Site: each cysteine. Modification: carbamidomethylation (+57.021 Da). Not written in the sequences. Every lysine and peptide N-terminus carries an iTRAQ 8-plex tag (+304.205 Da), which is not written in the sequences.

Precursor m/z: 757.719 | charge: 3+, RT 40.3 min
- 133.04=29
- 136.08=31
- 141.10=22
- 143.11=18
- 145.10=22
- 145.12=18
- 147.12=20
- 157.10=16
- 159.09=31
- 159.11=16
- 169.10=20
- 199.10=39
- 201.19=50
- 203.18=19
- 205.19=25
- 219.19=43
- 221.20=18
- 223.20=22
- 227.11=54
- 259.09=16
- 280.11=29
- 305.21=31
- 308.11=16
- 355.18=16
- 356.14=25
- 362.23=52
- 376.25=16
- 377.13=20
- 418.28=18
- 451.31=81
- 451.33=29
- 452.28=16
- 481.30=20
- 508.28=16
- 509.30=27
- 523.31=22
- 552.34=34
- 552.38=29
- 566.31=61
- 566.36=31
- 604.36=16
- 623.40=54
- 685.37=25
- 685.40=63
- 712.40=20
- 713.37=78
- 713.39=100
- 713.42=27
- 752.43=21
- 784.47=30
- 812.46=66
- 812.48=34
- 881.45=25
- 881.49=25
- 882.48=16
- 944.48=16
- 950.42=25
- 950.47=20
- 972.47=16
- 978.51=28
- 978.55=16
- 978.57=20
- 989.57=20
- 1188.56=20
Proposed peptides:
1. GFGFVCFSSPEEATK	99%
Modifications: only the fixed ones; Formula: C89[13C]14H155N23[15N]2O30S; Calculated mass: 2270.1503 Da; Matched intensity: 25%; Bonds covered: 8 of 14; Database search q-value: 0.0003; Order not fixed by the main ion series: G1-F2, F7-S9, A13-K15
Peak assignments:
- 133.04=29 (imm C(cam))
- 136.08=31 (none)
- 141.10=22 (none)
- 143.11=18 (none)
- 145.10=22 (none)
- 145.12=18 (none)
- 147.12=20 (none)
- 157.10=16 (none)
- 159.09=31 (none)
- 159.11=16 (none)
- 169.10=20 (none)
- 199.10=39 (none)
- 201.19=50 (none)
- 203.18=19 (none)
- 205.19=25 (none)
- 219.19=43 (none)
- 221.20=18 (none)
- 223.20=22 (none)
- 227.11=54 (none)
- 259.09=16 (none)
- 280.11=29 (none)
- 305.21=31 (cleaved tag)
- 308.11=16 (none)
- 355.18=16 (none)
- 356.14=25 (internal PEE)
- 362.23=52 (none)
- 376.25=16 (none)
- 377.13=20 (none)
- 418.28=18 (none)
- 451.31=81 (none)
- 451.33=29 (none)
- 452.28=16 (none)
- 481.30=20 (a2)
- 508.28=16 (none)
- 509.30=27 (b2)
- 523.31=22 (none)
- 552.34=34 (none)
- 552.38=29 (none)
- 566.31=61 (b3)
- 566.36=31 (none)
- 604.36=16 (none)
- 623.40=54 (y3)
- 685.37=25 (none)
- 685.40=63 (none)
- 712.40=20 (none)
- 713.37=78 (none)
- 713.39=100 (b4)
- 713.42=27 (none)
- 752.43=21 (none)
- 784.47=30 (none)
- 812.46=66 (b5)
- 812.48=34 (none)
- 881.45=25 (none)
- 881.49=25 (y5)
- 882.48=16 (none)
- 944.48=16 (none)
- 950.42=25 (none)
- 950.47=20 (none)
- 972.47=16 (b6)
- 978.51=28 (none)
- 978.55=16 (y6)
- 978.57=20 (none)
- 989.57=20 (none)
- 1188.56=20 (none)

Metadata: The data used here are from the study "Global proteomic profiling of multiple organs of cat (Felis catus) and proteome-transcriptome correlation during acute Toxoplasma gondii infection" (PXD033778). The origin of the sample is Felis catus. Experimental condition: time: 7 days post-infection. Proteins were subjected to digestion with trypsin. The instrument was TripleTOF 5600.